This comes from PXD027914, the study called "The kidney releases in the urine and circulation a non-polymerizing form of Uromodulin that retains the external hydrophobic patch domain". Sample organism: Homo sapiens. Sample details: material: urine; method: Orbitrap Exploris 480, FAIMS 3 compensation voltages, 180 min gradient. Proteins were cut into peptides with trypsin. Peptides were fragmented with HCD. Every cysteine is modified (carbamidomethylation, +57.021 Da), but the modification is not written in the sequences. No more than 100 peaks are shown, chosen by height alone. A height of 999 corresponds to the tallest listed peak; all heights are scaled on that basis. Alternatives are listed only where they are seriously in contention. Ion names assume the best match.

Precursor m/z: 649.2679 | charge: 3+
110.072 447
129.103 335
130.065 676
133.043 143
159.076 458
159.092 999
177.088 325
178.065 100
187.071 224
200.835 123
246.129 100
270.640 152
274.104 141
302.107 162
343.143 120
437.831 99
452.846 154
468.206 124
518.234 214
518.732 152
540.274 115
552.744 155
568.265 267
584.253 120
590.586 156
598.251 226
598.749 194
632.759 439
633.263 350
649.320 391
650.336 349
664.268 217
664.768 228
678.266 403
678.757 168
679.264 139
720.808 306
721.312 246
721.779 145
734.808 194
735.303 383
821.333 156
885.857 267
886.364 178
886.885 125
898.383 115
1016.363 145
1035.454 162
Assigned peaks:
m/z 177.09: y2 +AS
m/z 568.27: b5
m/z 1035.45: b9
m/z 518.23: b9^2+
m/z 598.25: b10^2+ +C
m/z 678.27: b11^2+ +C
m/z 734.81: b12^2+ +L
m/z 159.08: y2-18
m/z 274.10: y3-18
m/z 343.14: b3-17
m/z 540.27: a5
m/z 187.07: internal DA
m/z 110.07: imm. H
m/z 133.04: imm. C(cam)
m/z 159.09: imm. W
m/z 518.73: b9^2+ iso1
m/z 598.75: b10^2+ iso1
Possible identities:
1) KACAHWSGHCCLWDAS (good)
Mods: only the fixed ones | Theoretical neutral mass: 1944.7818 Da | Error: +0.0 ppm | Intensity explained: 41% | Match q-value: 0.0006 | From protein: Uromodulin (UMOD, P07911) | Residues: 246-261 | Taxon: Homo sapiens | Observed mass: 1944.782 Da | Cleavage: one end was not made by the enzyme | Order not shown by the fragments: K1-H5, W6-H9, W13-D14, A15-S16